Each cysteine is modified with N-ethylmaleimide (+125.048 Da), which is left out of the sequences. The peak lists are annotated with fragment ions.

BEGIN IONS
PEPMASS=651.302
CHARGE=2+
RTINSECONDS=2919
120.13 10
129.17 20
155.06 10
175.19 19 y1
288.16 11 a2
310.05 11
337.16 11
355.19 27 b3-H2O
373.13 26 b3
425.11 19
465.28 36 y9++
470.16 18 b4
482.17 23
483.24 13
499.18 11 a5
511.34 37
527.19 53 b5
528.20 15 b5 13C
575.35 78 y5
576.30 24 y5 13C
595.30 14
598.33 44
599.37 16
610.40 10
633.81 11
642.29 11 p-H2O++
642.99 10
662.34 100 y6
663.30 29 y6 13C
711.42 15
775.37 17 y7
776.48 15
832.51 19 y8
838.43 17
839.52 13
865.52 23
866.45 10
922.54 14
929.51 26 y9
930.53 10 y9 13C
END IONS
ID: CSGPGLSPGM[+15.9949]VR (confidence 0.99)
Chemical formula: C53H88N16O18S2; Calculated mass: 1300.5904 Da; Matched intensity: 59%; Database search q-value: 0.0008

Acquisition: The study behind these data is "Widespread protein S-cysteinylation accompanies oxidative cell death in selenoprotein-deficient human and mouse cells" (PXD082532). Organisms in this study: Homo sapiens and Mus musculus. The sample: extract: in-gel tryptic digest. Peptides were generated by digestion with trypsin. Acquisition: HCD on Orbitrap Fusion Lumos. Fragments were measured at unit resolution, so match them within 0.5 m/z.